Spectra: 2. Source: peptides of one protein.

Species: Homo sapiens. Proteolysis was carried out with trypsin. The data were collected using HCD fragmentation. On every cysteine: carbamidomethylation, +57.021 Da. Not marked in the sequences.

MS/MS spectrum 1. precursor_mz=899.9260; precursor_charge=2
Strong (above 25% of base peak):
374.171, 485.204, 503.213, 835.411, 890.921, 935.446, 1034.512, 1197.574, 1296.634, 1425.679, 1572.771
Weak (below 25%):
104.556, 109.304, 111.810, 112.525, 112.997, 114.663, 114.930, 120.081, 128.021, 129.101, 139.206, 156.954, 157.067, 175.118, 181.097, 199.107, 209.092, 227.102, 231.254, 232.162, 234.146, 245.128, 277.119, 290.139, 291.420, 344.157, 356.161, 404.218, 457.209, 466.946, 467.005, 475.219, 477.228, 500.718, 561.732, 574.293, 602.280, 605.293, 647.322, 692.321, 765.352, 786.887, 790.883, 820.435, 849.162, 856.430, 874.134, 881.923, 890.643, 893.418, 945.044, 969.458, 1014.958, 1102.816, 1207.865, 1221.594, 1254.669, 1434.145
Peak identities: 234.15 y2 | 477.23 y5 | 605.29 y6 | 692.32 y7 | 935.45 y9 | 1034.51 y10 | 1197.57 y11 | 1296.63 y12 | 1425.68 y13 | 1572.77 y14 | 786.89 y14++ | 835.41 y15++ | 227.10 b2 | 374.17 b3 | 503.21 b4 | 602.28 b5 | 765.35 b6 | 129.10 y1-H2O | 209.09 b2-H2O | 356.16 b3-H2O | 485.20 b4-H2O | 199.11 a2 | 475.22 a4 | 890.92 p-H2O++ | 245.13 int PF | 277.12 int FE | 120.08 F immonium
Leading candidate: (+42.01)-SPFEVYVDKSQGDASK
Confidence: 99%
Also possible: none

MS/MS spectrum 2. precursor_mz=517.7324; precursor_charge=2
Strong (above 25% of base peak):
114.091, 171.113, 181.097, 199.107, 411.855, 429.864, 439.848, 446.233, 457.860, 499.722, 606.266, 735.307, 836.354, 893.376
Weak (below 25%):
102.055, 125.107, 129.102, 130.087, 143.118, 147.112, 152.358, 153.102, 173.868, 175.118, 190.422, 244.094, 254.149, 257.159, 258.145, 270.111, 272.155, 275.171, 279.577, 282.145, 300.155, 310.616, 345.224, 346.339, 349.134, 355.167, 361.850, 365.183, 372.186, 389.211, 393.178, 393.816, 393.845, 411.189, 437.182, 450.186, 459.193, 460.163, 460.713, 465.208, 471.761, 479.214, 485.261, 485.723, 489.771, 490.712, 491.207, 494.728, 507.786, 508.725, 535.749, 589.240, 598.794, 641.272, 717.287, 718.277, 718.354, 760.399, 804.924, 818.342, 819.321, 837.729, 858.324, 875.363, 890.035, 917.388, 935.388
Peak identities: 147.11 y1 | 275.17 y2 | 389.21 y3 | 446.23 y4 | 606.27 y5 | 735.31 y6 | 836.35 y7 | 893.38 y8 | 199.11 b2 | 300.16 b3 | 129.10 y1-H2O | 130.09 y1-NH3 | 257.16 y2-H2O | 258.15 y2-NH3 | 372.19 y3-NH3 | 718.28 y6-NH3 | 818.34 y7-H2O | 819.32 y7-NH3 | 875.36 y8-H2O | 181.10 b2-H2O | 282.15 b3-H2O | 411.19 b4-H2O | 114.09 a1 | 171.11 a2 | 508.73 p-H2O++ | 460.16 int CGNQ | 102.06 E immonium
Leading candidate: (+42.01)-VGTECGNQK
Confidence: 99%
Also possible: none

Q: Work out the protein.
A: Filamin-A (FLNA, P21333).